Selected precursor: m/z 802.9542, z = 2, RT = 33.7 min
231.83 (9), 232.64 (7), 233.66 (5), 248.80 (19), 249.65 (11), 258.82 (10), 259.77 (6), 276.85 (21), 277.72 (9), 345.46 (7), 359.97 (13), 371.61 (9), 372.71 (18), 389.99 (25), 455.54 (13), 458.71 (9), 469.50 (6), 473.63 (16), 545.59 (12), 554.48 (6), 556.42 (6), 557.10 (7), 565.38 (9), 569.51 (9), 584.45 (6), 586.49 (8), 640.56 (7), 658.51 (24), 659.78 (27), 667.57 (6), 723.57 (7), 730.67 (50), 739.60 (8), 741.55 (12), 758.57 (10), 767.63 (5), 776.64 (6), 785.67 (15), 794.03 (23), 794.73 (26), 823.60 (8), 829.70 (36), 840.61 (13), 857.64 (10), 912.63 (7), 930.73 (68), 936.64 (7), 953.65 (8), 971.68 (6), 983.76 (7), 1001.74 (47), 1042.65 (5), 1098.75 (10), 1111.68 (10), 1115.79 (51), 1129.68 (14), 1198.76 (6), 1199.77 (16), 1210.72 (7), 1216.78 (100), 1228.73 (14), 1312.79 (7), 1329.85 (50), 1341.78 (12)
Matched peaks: y4 at 458.71, y5 at 545.59, y6 at 659.78, y7 at 730.67, y8 at 829.70, y9 at 930.73, y10 at 1001.74, y11 at 1115.79, y12 at 1216.78, y13 at 1329.85, b7 at 776.64, y9-H2O at 912.63, y10-H2O at 983.76, y11-NH3 at 1098.75, y12-H2O at 1198.76, y12-NH3 at 1199.77, y13-NH3 at 1312.79, b5-H2O at 586.49, b6-NH3 at 658.51, b7-H2O at 758.57, b8-H2O at 857.64, b10-H2O at 1042.65, b11-H2O at 1129.68, b12-H2O at 1228.73, b13-H2O at 1341.78, precursor-H2O(2+) at 794.03
Putative peptide: QFITNATVANSVLVK, 99%
Modified residues: none | Chemical formula: C72H121N19O22 | Intensity explained: 61% | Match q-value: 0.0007 | Measured neutral mass: 1603.894 Da | Order not fixed by the main ion series: Q1-F2, V12-K15

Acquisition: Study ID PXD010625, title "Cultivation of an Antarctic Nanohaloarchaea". The study cultivates the Antarctic nanohaloarchaeon Candidatus Nanohaloarchaeum antarcticus and shows it depends on the haloarchaeal host Halorubrum lacusprofundi. Proteomics of an enrichment co-culture rich in the nanohaloarchaeon assessed its metabolic pathways and the very large SPEARE protein. Protein from one culture was separated by gel electrophoresis into molecular-weight slices, and each slice was analysed. Sample conditions: run type: fraction series; organism: Candidatus Nanohaloarchaeum antarcticus with Halorubrum lacusprofundi (enrichment co-culture); material: cells (whole cell protein extract); extract: SDS-PAGE gel slice, in-gel trypsin digest; fraction: gel slice below 52 kDa. The enzyme used for digestion was trypsin. Spectrometer: Orbitrap Fusion Lumos. Low-resolution MS/MS; allow 0.5 m/z on fragment masses.